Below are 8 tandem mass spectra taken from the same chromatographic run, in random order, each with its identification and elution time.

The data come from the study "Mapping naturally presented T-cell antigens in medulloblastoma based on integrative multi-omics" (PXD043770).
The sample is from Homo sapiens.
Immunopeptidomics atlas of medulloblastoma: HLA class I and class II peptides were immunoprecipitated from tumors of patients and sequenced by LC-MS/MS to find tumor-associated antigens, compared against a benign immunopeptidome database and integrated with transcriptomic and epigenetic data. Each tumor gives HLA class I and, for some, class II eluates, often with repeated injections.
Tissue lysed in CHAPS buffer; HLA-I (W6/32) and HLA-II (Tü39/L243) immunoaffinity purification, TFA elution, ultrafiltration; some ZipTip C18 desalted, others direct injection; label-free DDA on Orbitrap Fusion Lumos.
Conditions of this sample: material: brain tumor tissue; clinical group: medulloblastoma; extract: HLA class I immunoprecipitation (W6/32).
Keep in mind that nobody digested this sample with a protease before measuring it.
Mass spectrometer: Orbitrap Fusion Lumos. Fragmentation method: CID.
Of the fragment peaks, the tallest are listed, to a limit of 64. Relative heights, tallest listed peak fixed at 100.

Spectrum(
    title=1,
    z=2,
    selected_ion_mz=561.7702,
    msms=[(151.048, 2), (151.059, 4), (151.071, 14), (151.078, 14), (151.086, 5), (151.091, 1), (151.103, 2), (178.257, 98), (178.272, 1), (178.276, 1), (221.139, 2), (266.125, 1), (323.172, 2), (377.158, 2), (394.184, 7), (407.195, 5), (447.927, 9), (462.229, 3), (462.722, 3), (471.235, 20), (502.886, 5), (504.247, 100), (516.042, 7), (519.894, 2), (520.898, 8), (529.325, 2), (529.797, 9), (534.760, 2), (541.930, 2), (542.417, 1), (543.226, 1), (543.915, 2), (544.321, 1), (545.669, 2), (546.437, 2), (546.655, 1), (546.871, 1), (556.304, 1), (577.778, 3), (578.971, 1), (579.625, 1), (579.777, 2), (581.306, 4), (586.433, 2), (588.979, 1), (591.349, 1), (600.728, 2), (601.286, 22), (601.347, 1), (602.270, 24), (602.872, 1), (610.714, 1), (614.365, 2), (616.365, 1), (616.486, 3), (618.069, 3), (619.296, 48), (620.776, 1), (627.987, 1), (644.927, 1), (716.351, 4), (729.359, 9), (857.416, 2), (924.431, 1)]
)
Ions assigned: 504.247 -> y4 | 619.296 -> b5 | 602.270 -> b5-NH3 | 601.286 -> b5-H2O | 471.235 -> b8^2+ | 729.359 -> y6 | 394.184 -> b3 | 407.195 -> y3 | 716.351 -> b6 | 462.722 -> b8-NH3^2+ | 462.229 -> b8-H2O^2+ | 377.158 -> b3-NH3 | 323.172 -> internal PQP | 857.416 -> y7 | 924.431 -> b8-NH3 | 266.125 -> b2
Assignment: QHQPQPPQY (prob. 0.99)
Elution time: 29.0 minutes

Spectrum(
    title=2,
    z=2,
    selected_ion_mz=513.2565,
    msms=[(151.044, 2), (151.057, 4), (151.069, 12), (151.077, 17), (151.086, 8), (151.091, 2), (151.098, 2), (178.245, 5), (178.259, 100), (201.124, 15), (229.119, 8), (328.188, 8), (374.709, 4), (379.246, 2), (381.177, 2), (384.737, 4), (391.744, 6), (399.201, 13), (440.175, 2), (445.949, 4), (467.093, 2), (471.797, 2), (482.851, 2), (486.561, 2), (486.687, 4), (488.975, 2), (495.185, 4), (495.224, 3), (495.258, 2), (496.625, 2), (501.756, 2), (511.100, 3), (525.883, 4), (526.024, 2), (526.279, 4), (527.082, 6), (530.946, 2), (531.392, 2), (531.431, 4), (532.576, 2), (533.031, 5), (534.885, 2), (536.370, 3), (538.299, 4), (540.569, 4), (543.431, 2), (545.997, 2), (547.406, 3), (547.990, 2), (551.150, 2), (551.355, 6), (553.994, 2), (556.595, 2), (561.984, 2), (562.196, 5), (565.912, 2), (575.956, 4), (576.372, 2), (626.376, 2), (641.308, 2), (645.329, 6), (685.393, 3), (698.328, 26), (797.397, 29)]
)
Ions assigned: 797.397 -> y7 | 698.328 -> y6 | 201.124 -> a2 | 399.201 -> y7^2+ | 229.119 -> b2 | 328.188 -> b3 | 526.279 -> y4 | 641.308 -> y5
Assignment: DIVGDFRGF (prob. 0.99)
Elution time: 68.6 minutes

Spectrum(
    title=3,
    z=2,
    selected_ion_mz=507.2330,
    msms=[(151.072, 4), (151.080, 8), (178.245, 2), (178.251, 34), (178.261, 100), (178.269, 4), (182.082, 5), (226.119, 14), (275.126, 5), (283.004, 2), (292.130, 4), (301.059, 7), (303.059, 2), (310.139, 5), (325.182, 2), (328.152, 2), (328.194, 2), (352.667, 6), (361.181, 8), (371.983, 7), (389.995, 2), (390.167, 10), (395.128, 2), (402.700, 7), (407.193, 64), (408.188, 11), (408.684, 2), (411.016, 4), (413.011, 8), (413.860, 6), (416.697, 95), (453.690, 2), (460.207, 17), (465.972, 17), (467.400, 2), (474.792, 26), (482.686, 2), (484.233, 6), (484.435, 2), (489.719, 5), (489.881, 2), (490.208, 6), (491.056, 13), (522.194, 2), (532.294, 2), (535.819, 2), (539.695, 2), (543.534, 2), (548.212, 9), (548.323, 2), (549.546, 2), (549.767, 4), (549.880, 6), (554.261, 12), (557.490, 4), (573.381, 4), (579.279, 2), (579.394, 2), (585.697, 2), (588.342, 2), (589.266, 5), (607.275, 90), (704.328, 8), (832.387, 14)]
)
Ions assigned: 416.697 -> b7^2+ | 607.275 -> b5 | 407.193 -> y3 | 460.207 -> b4 | 226.119 -> internal PQ | 832.387 -> b7 | 554.261 -> y4 | 408.188 -> b7-NH3^2+ | 390.167 -> y3-NH3 | 704.328 -> b6 | 352.667 -> b6^2+ | 275.126 -> b2 | 589.266 -> b5-H2O | 182.082 -> y1 | 310.139 -> y2 | 292.130 -> y2-H2O | 579.279 -> a5 | 328.152 -> b3-H2O
Assignment: HHANFPQY (prob. 0.99)
Elution time: 28.9 minutes

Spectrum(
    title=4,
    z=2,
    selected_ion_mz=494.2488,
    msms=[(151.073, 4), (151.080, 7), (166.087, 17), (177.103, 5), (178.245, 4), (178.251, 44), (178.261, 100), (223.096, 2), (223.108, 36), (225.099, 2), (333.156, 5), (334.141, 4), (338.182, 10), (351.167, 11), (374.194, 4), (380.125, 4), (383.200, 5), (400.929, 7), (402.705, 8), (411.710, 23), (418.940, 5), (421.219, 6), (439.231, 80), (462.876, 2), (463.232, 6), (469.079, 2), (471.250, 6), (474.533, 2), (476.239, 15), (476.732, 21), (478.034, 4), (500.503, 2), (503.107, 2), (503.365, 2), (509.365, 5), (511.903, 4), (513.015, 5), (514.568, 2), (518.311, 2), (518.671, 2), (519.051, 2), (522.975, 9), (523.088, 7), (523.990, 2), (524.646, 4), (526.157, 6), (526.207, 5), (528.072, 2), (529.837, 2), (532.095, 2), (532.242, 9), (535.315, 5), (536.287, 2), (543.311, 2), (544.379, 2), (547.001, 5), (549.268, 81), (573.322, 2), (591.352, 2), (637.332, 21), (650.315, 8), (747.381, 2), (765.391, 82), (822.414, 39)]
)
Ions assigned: 765.391 -> b7 | 549.268 -> y5 | 439.231 -> b4 | 822.414 -> b8 | 223.108 -> y2 | 411.710 -> b8^2+ | 637.332 -> b6 | 166.087 -> y1 | 351.167 -> y3 | 338.182 -> b3 | 532.242 -> y5-NH3 | 650.315 -> y6 | 402.705 -> b8-H2O^2+ | 421.219 -> b4-H2O | 333.156 -> y3-H2O | 383.200 -> b7^2+ | 334.141 -> y3-NH3 | 374.194 -> b7-H2O^2+ | 747.381 -> b7-H2O | 225.099 -> b2 | 536.287 -> b5
Assignment: SHITPTQGF (prob. 0.99)
Elution time: 36.7 minutes

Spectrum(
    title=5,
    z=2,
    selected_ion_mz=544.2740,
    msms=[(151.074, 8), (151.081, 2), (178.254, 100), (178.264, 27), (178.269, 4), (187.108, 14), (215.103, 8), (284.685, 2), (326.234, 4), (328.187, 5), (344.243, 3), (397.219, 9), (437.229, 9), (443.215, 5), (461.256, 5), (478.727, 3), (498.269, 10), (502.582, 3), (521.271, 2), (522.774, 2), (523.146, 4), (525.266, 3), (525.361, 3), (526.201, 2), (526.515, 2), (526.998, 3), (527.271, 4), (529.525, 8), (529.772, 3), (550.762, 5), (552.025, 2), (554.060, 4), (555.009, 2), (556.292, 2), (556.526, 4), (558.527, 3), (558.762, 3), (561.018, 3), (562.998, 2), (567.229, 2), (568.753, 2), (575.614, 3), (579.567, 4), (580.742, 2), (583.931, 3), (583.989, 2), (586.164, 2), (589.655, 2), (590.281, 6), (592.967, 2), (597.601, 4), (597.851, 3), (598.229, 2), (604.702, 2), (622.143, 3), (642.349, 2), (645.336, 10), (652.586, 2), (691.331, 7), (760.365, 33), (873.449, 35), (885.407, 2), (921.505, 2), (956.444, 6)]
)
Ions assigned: 873.449 -> y8 | 760.365 -> y7 | 187.108 -> a2 | 498.269 -> y5 | 645.336 -> y6 | 397.219 -> y4 | 437.229 -> y8^2+ | 215.103 -> b2 | 691.331 -> b6 | 590.281 -> b5 | 956.444 -> b9 | 443.215 -> b4 | 328.187 -> b3 | 478.727 -> b9^2+ | 885.407 -> b8
Assignment: DVIDFTGHAL (prob. 0.99)
Elution time: 65.9 minutes

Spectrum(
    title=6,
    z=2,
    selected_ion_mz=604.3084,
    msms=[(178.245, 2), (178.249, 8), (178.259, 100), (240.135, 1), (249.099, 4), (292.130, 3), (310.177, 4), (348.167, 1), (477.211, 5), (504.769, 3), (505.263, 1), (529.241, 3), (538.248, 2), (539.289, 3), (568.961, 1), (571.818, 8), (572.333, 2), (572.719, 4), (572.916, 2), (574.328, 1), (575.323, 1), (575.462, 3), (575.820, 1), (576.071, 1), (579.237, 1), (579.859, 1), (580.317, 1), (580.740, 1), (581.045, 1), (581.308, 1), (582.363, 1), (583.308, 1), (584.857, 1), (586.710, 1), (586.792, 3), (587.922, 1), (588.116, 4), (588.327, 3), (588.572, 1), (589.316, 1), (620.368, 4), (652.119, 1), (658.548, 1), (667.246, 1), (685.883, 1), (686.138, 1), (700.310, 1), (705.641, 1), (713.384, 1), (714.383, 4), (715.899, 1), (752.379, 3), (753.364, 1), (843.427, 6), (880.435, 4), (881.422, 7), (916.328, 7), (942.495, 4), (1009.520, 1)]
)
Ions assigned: 881.422 -> b7-NH3 | 843.427 -> y6 | 477.211 -> b4-NH3 | 880.435 -> b7-H2O | 310.177 -> y2 | 249.099 -> b2-NH3 | 942.495 -> y7 | 714.383 -> y5 | 752.379 -> b6-H2O | 504.769 -> b8-H2O^2+ | 589.316 -> b5-H2O | 753.364 -> b6-NH3 | 1009.520 -> b8-NH3 | 348.167 -> b3-NH3 | 505.263 -> b8-NH3^2+
Assignment: QHVELYQKY (prob. 0.99)
Elution time: 32.8 minutes

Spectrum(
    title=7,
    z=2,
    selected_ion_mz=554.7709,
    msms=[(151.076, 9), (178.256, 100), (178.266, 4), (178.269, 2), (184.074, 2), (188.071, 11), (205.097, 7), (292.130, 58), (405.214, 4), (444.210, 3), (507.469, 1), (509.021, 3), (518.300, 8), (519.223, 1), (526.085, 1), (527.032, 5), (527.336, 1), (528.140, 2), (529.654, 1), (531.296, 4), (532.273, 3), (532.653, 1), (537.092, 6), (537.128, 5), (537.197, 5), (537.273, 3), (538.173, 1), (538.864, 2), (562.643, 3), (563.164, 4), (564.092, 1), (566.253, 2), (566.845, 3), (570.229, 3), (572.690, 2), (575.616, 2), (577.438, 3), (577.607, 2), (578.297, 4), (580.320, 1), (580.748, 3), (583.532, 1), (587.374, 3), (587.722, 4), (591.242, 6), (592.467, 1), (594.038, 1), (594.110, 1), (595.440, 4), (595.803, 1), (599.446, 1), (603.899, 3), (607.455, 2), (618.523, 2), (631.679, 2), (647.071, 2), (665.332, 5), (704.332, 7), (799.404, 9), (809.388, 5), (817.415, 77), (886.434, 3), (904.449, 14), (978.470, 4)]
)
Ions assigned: 817.415 -> b8 | 292.130 -> y2 | 904.449 -> b9 | 799.404 -> b8-H2O | 518.300 -> y4 | 205.097 -> y1 | 704.332 -> b7 | 591.242 -> b6 | 809.388 -> y7 | 665.332 -> y5 | 405.214 -> y3 | 886.434 -> b9-H2O | 444.210 -> b5
Assignment: DALGSM[Oxidation]LISW (prob. 0.99)
Elution time: 85.3 minutes

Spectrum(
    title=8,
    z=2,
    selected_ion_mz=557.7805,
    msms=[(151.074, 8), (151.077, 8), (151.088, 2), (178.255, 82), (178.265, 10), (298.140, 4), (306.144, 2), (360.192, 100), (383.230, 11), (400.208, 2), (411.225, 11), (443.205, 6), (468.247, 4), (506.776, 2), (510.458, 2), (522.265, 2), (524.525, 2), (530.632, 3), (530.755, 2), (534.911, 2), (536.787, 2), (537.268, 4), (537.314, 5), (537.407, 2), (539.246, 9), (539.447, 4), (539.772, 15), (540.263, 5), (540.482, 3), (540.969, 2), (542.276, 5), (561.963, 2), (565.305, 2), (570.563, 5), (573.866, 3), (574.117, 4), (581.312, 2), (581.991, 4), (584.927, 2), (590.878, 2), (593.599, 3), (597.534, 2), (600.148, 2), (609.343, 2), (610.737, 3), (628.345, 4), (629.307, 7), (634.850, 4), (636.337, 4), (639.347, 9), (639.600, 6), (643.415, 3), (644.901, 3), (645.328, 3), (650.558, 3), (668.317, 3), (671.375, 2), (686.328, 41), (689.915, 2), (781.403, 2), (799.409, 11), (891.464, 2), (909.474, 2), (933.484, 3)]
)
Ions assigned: 686.328 -> y6 | 799.409 -> y7 | 411.225 -> b4-H2O | 629.307 -> y5 | 443.205 -> y3 | 542.276 -> y4 | 468.247 -> b5-H2O | 298.140 -> b3-H2O | 668.317 -> y6-H2O | 306.144 -> y2 | 400.208 -> y7^2+ | 781.403 -> y7-H2O
Assignment: ESVIGSVHTW (prob. 0.99)
Elution time: 53.7 minutes